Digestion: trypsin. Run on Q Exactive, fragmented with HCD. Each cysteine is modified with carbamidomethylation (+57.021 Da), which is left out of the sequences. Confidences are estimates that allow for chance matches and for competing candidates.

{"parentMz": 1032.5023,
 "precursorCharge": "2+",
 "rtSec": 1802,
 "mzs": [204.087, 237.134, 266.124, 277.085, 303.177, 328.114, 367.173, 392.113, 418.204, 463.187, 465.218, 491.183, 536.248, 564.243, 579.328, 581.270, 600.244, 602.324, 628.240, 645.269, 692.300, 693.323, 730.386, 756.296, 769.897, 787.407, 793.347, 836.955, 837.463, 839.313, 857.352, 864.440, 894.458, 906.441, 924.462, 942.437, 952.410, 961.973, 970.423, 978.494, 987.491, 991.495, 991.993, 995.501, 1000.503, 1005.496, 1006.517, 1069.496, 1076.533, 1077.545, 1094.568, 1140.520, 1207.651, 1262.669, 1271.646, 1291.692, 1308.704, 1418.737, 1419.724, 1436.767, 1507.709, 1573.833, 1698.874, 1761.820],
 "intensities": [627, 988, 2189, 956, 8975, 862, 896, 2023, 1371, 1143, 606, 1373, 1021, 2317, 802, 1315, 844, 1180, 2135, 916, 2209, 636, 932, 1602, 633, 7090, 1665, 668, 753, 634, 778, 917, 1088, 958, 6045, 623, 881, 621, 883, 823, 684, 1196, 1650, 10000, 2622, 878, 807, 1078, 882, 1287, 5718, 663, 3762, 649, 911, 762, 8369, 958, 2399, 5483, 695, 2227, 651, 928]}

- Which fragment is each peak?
  303.177 (y3), 418.204 (y4), 602.324 (y6), 730.386 (y7), 787.407 (y8), 924.462 (y9), 995.501 (y10), 1094.568 (y11), 1207.651 (y12), 1308.704 (y13), 1436.767 (y14), 1573.833 (y15), 836.955 (y16 2+), 894.458 (y17 2+), 277.085 (b2), 392.113 (b3), 491.183 (b4), 628.240 (b5), 756.296 (b6), 857.352 (b7), 970.423 (b8), 1069.496 (b9), 1140.520 (b10), 1761.820 (b16), 906.441 (y9-H2O), 1077.545 (y11-NH3), 1291.692 (y13-NH3), 1418.737 (y14-H2O), 1419.724 (y14-NH3), 328.114 (b3-CH4SO), 564.243 (b5-CH4SO), 692.300 (b6-CH4SO), 793.347 (b7-CH4SO), 952.410 (b8-H2O), 1005.496 (b9-CH4SO), 1076.533 (b10-CH4SO), 463.187 (a4), 600.244 (a5), 942.437 (a8), 1000.503 (parent-CH4SO 2+), 237.134 (VH internal), 266.124 (HQ internal), 367.173 (HQT internal), 837.463 (y16 2+ iso1)

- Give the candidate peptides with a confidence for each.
  M[+15.9949]EDVHQTLVAHGQALDAGR [firm]

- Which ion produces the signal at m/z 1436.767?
  Ion y14 is the peak at m/z 1436.767: the last 14 residues (QTLVAHGQALDAGR), charge 1+.

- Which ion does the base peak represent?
  m/z 995.501 is labelled y10, which refers to the last 10 residues (AHGQALDAGR), charge 1+.